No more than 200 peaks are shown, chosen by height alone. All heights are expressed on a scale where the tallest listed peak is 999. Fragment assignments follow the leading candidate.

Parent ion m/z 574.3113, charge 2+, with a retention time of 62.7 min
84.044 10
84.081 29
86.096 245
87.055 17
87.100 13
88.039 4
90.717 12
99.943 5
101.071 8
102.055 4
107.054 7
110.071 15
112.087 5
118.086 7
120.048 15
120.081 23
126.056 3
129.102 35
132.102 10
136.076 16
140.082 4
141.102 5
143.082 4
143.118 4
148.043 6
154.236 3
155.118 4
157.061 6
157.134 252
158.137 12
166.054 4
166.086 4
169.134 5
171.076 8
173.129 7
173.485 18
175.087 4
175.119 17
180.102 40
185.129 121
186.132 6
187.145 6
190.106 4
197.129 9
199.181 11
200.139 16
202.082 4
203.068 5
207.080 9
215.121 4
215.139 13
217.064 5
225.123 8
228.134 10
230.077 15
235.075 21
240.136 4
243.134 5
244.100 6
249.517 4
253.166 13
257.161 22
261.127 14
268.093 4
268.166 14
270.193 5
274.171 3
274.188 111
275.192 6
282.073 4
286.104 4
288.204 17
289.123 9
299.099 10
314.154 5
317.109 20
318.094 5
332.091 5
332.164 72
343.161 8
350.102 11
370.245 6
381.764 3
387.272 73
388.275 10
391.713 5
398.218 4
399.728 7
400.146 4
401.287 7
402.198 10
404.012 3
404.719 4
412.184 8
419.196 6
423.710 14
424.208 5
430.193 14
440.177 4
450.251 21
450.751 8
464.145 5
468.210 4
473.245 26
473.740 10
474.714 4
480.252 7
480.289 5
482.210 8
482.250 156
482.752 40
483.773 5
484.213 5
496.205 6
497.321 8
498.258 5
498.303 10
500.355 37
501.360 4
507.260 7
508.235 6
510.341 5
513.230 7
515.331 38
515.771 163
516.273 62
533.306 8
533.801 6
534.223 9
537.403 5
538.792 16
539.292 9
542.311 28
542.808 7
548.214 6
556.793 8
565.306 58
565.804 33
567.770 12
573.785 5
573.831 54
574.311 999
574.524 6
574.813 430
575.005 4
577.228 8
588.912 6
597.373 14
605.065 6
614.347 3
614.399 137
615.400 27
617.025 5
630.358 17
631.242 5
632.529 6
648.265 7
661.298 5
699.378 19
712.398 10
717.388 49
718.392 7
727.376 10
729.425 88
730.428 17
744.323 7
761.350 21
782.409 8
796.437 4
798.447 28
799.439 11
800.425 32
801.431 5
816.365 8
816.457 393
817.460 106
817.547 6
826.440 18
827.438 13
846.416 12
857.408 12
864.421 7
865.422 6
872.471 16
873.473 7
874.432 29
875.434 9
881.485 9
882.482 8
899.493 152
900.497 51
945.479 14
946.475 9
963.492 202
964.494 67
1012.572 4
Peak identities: y1 +V (118.086), y2 +R (274.188), y3 +L (387.272), y4 +L (500.355), y5 +N (614.399), y6 +D (729.425), y7 +S (816.457), y8 +M(+15.99) (963.492), y8^2+ (482.250), y9^2+ +L (538.792), b2 +AL (185.129), b3 +M(+15.99) (332.164), b4 +S (419.196), b5 +D (534.223), b6 +N (648.265), b7 +L (761.350), b8 +L (874.432), b9^2+ +R (515.771), y2-NH3 (257.161), y3-NH3 (370.245), y5-NH3 (597.373), y6-NH3 (712.398), y7-H2O (798.447), y7-NH3 (799.439), y7-H2O^2+ (399.728), y8-CH4SO (899.493), y8-H2O (945.479), y8-CH4SO^2+ (450.251), y8-H2O^2+ (473.245), y8-NH3^2+ (473.740), y9-CH4SO (1012.572), b3-CH4SO (268.166), b3-H2O (314.154), b6-NH3 (631.242), b7-NH3 (744.323), b8-NH3 (857.408), b9-NH3^2+ (507.260), a2 (157.134), prec-CH4SO^2+ (542.311), prec-H2O^2+ (565.306), prec^2+ (574.311), int. NL-CO (200.139), int. DN-CO (202.082), int. SD (203.068), int. M(+15.99)S-CO (207.080), int. M(+15.99)S-H2O (217.064), int. NL (228.134), int. DN (230.077), int. M(+15.99)S (235.075), int. LM(+15.99) (261.127), int. LR (270.193), int. SDN-H2O (299.099), int. SDN (317.109), int. M(+15.99)SD-H2O (332.091), int. DNL (343.161), int. M(+15.99)SD (350.102), int. SDNL (430.193), int. M(+15.99)SDN (464.145), int. NLLR (497.321), immonium L/I (86.096), immonium N (87.055), immonium D (88.039), immonium R-NH3 (112.087), immonium L/I 13C (87.100), a2 13C (158.137), b2 13C (186.132), y2 13C (275.192), y3 13C (388.275), y8-CH4SO^2+ 13C (450.751), y8^2+ 13C (482.752), y4 13C (501.360), b9^2+ 13C (516.273), y9^2+ 13C (539.292), prec-CH4SO^2+ 13C (542.808), prec-H2O^2+ 13C (565.804), prec^2+ 13C (574.813), y5 13C (615.400), y6 13C (730.428), y7 13C (817.460), b8 13C (875.434), y8-CH4SO 13C (900.497), y8-H2O 13C (946.475), y8 13C (964.494)
Ranking:
- ALM(+15.99)SDNLLRV	99%
Monoisotopic mass: 1146.6067 Da | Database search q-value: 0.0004 | Taxon: Homo sapiens | Observed mass: 1146.608 Da | Residues the ladder does not order: none

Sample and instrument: Species of origin: Homo sapiens. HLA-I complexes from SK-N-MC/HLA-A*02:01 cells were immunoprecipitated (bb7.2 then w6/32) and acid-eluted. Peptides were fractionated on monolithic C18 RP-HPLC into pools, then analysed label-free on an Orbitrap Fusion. Conditions of this sample: run type: fraction series; strain: SK-N-MC expressing HLA-A*02:01; material: cells; health: Ewing sarcoma; treatment: interferon gamma; dose: 100 IU/mL; time: 24 h; extract: HLA class I peptides (bb7.2 immunoprecipitation); fraction: 7. The peptides were measured without protease digestion. Fragmentation by HCD; spectra measured on Orbitrap Fusion.